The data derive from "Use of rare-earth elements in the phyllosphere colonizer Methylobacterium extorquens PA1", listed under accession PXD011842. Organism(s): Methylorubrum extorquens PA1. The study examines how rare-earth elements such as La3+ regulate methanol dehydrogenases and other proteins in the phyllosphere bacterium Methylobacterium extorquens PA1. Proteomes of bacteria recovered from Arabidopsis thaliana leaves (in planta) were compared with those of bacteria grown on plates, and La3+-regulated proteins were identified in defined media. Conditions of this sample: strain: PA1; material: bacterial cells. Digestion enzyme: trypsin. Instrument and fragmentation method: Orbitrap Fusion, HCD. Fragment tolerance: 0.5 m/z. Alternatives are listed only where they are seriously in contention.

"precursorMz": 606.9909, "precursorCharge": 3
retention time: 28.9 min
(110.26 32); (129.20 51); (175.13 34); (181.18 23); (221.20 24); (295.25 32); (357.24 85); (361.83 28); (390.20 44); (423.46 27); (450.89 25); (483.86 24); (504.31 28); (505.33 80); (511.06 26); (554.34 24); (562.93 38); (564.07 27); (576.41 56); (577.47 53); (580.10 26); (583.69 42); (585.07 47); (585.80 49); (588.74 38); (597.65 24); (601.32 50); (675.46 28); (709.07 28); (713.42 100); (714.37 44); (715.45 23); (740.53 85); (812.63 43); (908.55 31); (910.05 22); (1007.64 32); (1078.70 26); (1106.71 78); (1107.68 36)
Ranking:
  AAVRDQVPAVVHADGTGR	very likely
Modifications: none | Calculated monoisotopic mass: 1817.9496 Da | Mass error: +0.7 ppm | Bonds covered: 9 of 17 | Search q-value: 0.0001 | Organism: Methylorubrum extorquens
Peaks accounted for:
| m/z | ion |
|---|---|
| 713.42 | y7 |
| 357.24 | y7++ |
| 740.53 | b7 |
| 505.33 | y5 |
| 1106.71 | b11 |
| 576.41 | y6 |
| 601.32 | precursor-H2O+++ |
| 390.20 | y4 |
| 714.37 | y7 isotope |
| 812.63 | y8 |
| 583.69 | y17+++ |
| 1107.68 | b11 isotope |
| 175.13 | y1 |
| 1007.64 | b10 |
| 110.26 | immonium H |
| 908.55 | b9 |
| 361.83 | b7-H2O++ |
| 504.31 | b10++ |
| 1078.70 | a11 |